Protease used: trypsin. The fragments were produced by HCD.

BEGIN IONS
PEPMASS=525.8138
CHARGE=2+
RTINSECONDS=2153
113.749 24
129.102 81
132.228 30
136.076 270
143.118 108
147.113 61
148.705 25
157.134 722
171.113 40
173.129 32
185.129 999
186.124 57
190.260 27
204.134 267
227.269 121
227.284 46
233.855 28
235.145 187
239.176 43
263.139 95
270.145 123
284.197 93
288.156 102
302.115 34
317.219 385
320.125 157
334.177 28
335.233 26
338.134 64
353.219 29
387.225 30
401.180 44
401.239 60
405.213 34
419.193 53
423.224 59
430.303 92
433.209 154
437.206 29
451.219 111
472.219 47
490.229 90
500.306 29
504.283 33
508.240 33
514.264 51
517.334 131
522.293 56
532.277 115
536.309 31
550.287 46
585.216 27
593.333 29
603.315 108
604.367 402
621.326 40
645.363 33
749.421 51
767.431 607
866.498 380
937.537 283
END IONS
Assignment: IAVYSSIIGK
Estimated probability: 99%
Mods: none; Cleavages seen: 9 of 9; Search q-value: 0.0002; Observed mass: 1049.613 Da; Residues whose order the peaks leave open: none
Assignments: 185.129 b2, 157.134 a2, 767.431 y7, 604.367 y6, 317.219 y3, 866.498 y8, 937.537 y9, 136.076 immonium Y, 204.134 y2, 235.145 int VY-CO, 320.125 int YSS-H2O, 517.334 y5, 270.145 int SSI-H2O, 451.219 int YSSI, 603.315 b6-H2O, 143.118 int AV-CO, 288.156 int SSI, 263.139 int VY, 284.197 b3, 430.303 y4, 129.102 y1-H2O, 338.134 int YSS, 147.113 y1, 401.239 int SSII, 186.124 y2-H2O, 749.421 y7-H2O, 171.113 int AV, 621.326 b6, 437.206 int VYSS, 593.333 a6, 500.306 y5-NH3, 334.177 int AVY